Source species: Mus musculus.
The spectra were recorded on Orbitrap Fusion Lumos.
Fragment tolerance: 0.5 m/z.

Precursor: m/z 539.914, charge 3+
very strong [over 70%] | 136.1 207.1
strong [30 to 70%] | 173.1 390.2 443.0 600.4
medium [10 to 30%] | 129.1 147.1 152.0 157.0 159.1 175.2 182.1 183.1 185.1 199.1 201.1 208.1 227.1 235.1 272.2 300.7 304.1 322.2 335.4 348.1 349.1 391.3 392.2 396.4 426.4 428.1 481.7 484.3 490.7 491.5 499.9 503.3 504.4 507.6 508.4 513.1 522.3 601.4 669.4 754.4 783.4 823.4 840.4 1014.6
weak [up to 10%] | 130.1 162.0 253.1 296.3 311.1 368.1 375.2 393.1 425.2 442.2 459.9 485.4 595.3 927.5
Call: SFSLASSGNS(+79.97)PISQR, very high, 98%
Formula: C64H105N20O27P; Calculated mass: 1616.7196 Da; Intensity explained: 36%; Protein match: Oxysterol-binding protein-related protein 11 (Osbpl11, Q8CI95); Position in protein: 177-191; Order not shown by the fragments: S1-F2, L4-N9, S13-Q14
Peak assignments: 175.2 = y1; 390.2 = y3; 503.3 = y4; 600.4 = y5; 300.7 = y5²⁺; 235.1 = b2; 322.2 = b3; 426.4 = b9²⁺; 669.4 = y6-H3PO4; 783.4 = y7-H3PO4; 392.2 = y7-H3PO4²⁺; 840.4 = y8-H3PO4; 927.5 = y9-H3PO4; 304.1 = b3-H2O; 207.1 = a2; 507.6 = precursor-H3PO4³⁺; 391.3 = y3 iso1; 601.4 = y5 iso1